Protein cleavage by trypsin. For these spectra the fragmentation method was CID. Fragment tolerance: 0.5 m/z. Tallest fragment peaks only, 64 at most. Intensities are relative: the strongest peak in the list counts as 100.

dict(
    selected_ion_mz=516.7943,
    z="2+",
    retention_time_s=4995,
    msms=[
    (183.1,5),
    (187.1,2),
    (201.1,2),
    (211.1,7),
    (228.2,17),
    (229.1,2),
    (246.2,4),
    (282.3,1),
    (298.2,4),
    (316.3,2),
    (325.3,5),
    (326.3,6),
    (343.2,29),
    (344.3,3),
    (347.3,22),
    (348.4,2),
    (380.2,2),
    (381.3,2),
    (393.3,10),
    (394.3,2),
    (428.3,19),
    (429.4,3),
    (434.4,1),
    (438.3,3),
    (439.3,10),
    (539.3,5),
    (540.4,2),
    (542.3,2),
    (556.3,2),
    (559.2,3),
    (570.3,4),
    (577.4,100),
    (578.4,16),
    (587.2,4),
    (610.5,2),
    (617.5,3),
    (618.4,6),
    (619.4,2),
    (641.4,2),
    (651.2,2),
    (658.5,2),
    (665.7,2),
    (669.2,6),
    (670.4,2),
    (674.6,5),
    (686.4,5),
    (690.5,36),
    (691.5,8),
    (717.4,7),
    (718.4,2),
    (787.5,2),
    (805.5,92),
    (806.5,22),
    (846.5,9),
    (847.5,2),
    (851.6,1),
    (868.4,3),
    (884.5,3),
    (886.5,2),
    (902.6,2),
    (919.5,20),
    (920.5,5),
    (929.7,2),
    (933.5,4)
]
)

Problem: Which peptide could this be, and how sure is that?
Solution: LNDIMVTVK (0.99)

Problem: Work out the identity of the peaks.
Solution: y5 at 577.4 | y7 at 805.5 | y6 at 690.5 | b3 at 343.2 | y7 isotope at 806.5 | y3 at 347.3 | y8 at 919.5 | y4-H2O or a4 at 428.3 | b2 at 228.2 | y5 isotope at 578.4 | b4-NH3 at 439.3 | y6 isotope at 691.5 | b2-NH3 at 211.1 | b3-NH3 at 326.3 | b6 at 686.4 | b3-H2O at 325.3 | y8 isotope at 920.5 | y2 at 246.2 | b5-NH3 at 570.3 | b5 at 587.2 | b8-H2O at 868.4 | b4-H2O at 438.3 | b8 at 886.5